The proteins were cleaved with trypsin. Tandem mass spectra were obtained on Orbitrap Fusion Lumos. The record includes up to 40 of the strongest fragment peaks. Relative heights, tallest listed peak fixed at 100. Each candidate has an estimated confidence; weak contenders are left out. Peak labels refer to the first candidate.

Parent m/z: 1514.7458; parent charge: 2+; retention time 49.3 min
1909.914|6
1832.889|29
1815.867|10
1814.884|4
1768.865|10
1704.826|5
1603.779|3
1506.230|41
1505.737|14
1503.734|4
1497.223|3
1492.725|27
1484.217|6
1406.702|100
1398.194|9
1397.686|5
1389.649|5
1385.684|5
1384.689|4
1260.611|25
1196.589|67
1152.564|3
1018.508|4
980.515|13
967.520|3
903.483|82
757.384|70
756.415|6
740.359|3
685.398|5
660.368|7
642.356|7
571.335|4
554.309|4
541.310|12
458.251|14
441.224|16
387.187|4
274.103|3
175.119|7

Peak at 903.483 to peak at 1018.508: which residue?
The peaks are 115.025 apart, matching aspartate (D) with residue mass 115.027.

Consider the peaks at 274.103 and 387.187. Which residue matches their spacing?
The difference is 113.084, which corresponds to leucine or isoleucine (L/I), residue mass 113.084.

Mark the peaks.
mz,ion
175.119,y1 +R
458.251,y3 +PW
571.335,y4 +L
756.415,y6 +GQ
903.483,y7 +F
1018.508,y8 +D
1260.611,y11 +GAN
1389.649,y12 +E
1603.779,y14 +TL
1704.826,y15 +T
1832.889,y16 +Q
1406.702,y25(2+)
274.103,b3 +TDG
387.187,b4 +L
642.356,b6 +VR
757.384,b7 +D
967.520,b9 +PI
1196.589,b11 +ND
1768.865,b16
441.224,y3-NH3
554.309,y4-NH3
1814.884,y16-H2O
1815.867,y16-NH3
1397.686,y25-H2O(2+)
1398.194,y25-NH3(2+)
740.359,b7-NH3
1505.737,parent-H2O(2+)
1506.230,parent-NH3(2+)

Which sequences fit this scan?
TDGLVRDPINDQTTLEGANDFGQLPWR
Conf.: 99%

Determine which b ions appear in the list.
b3, b4, b6, b7, b9, b11 and b16.